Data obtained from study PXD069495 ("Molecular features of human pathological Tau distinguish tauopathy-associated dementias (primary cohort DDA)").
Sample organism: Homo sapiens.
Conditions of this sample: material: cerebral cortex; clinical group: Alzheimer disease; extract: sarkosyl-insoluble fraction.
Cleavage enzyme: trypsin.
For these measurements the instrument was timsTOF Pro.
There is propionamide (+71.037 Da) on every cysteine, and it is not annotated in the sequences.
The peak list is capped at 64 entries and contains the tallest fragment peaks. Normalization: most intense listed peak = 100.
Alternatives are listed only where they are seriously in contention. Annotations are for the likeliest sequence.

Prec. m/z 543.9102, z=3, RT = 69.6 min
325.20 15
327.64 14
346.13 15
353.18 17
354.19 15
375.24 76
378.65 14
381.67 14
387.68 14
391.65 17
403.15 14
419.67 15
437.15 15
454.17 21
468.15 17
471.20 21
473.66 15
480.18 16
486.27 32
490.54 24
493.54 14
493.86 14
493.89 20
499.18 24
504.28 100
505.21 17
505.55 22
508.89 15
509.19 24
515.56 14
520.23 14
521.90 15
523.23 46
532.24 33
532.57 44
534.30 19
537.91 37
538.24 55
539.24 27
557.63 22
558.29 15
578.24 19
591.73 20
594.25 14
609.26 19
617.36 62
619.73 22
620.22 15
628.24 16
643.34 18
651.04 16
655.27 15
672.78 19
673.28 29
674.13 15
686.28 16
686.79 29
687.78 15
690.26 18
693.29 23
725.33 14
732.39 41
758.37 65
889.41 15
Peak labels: 375.24 y3 +SLR; 504.28 y4 +E; 617.36 y5 +L; 480.18 y7 2+ +CD(+52.91); 486.27 y4-H2O; 578.24 y9-H2O 2+; 686.28 y11-NH3 2+; 353.18 b3-NH3; 537.91 precursor-H2O 3+; 538.24 precursor-NH3 3+
Match: QLQSLTCDLESLR, carrying an iron(III) ion in place of three protons (+52.911 Da) at an undetermined site, probability 40%